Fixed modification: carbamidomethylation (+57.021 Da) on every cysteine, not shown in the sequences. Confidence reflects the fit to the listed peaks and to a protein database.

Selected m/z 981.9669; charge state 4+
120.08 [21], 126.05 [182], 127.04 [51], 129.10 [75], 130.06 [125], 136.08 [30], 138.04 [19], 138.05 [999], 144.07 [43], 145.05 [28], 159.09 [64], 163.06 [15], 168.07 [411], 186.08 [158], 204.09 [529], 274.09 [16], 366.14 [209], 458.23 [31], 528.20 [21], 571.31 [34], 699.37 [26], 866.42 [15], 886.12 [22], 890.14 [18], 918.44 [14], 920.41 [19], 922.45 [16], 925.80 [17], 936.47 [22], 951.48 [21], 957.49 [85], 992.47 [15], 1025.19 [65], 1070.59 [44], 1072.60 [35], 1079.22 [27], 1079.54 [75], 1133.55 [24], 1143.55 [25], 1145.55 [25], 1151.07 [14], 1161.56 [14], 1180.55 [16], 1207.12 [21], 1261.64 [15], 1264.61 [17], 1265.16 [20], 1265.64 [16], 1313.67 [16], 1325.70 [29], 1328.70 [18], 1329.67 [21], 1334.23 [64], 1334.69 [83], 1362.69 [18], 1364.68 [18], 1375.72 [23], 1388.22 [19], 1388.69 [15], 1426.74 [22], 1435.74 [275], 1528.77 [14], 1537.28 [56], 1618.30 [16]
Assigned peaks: -
Candidate peptides: unidentified
Observed mass: 3923.838 Da

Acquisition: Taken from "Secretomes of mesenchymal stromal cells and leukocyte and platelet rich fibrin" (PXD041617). Species of origin: Homo sapiens. Sample conditions: material: L-PRF conditioned medium; extract: conditioned medium, 3 kDa ultrafiltration. Proteins were proteolysed with trypsin. The instrument was LTQ Orbitrap Elite, and the fragmentation method was HCD.